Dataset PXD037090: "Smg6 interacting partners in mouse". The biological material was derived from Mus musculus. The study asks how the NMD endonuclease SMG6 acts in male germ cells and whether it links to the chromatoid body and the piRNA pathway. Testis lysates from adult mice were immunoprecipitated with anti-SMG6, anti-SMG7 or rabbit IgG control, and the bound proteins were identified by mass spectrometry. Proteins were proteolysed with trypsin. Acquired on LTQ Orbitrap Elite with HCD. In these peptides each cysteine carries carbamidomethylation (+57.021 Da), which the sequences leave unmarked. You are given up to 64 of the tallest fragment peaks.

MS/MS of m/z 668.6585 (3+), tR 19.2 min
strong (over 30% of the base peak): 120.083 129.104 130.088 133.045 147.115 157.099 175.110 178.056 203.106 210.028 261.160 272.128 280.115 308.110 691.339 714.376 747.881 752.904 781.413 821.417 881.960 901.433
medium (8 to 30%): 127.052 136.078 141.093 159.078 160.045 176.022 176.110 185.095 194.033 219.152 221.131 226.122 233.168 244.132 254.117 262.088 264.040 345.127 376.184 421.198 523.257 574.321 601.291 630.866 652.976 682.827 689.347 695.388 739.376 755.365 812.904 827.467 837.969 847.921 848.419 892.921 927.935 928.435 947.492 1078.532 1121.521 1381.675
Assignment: TTCFICGLERDKFDNK
Confidence: 0.90
Elemental formula: C85H134N24O28S2
Mass error: +14.8 ppm
Explained intensity: 50%
Backbone bonds with an ion: 8 of 15
Neutral mass: 2002.954 Da
Matched peaks:
120.08 imm(F)
129.10 y1-H2O
130.09 y1-NH3
133.05 imm(C(cam))
147.12 y1
175.11 a2
185.10 b2-H2O
203.11 b2
244.13 y2-NH3
261.16 y2
345.13 b3-H2O
376.18 y3
421.20 internal CFI
523.26 y4
601.29 y14+++
682.83 y11-NH3++
691.34 y11++
747.88 y12++
812.90 y13-NH3++
821.42 y13++
892.92 y14-NH3++
901.43 y14++
1381.68 y11